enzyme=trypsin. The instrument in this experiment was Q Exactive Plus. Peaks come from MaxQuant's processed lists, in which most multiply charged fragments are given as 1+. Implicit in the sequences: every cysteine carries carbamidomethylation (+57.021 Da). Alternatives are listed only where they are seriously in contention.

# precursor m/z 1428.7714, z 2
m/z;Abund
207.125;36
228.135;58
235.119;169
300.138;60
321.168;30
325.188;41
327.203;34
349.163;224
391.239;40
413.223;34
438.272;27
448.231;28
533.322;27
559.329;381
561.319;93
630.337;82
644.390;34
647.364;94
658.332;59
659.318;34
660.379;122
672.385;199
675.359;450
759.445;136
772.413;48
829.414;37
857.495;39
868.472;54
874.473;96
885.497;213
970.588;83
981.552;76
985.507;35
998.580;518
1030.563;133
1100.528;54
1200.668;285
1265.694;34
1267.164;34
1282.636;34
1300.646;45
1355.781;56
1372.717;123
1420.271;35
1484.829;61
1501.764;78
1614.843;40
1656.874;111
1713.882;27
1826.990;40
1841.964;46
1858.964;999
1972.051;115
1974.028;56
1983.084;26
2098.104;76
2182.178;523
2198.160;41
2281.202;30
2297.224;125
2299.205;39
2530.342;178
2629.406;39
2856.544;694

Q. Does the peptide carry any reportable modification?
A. Modifications to report: none.

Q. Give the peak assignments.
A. internal PH-CO at 207.125, b2 at 228.135, internal PH at 235.119, internal PAM at 300.138, internal NPI at 325.188, b3 at 327.203, internal PHN at 349.163, y3 at 391.239, internal PAML at 413.223, internal NPII at 438.272, internal NVPH at 448.231, a5 at 533.322, y5 at 559.329, b5 at 561.319, a6 at 647.364, b6-NH3 at 658.332, y6 at 660.379, internal PHNPII at 672.385, b6 at 675.359, y7 at 759.445, b7 at 772.413, b8-NH3 at 868.472, y8 at 874.473, b8 at 885.497, a9 at 970.588, b9-NH3 at 981.552, b9 at 998.580, y10 at 1030.563, y12 at 1200.668, b12 at 1355.781, y14 at 1372.717, prec-NH3²⁺ at 1420.271, b13 at 1484.829, y15 at 1501.764, y16 at 1614.843, b15 at 1656.874, b17 at 1826.990, y18 at 1858.964, y19 at 1972.051, b19 at 1983.084, b20 at 2098.104, y21 at 2182.178, b22-NH3 at 2281.202, y24 at 2530.342, y25 at 2629.406, prec at 2856.544

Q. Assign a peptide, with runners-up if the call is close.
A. {"INVPHNPIIPFIEGDGIGVDVTPAMLK": "99%"}

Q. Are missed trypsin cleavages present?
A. The peptide contains none.

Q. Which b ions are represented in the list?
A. b2, b3, b5, b6, b7, b8, b9, b12, b13, b15, b17, b19 and b20.

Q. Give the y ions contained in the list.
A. y3, y5, y6, y7, y8, y10, y12, y14, y15, y16, y18, y19, y21, y24 and y25.

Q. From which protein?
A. Isocitrate dehydrogenase [NADP] (WP5S18C02_19170, A0A6S5JJM7), residues 21 to 47 (shared; other genes: 6).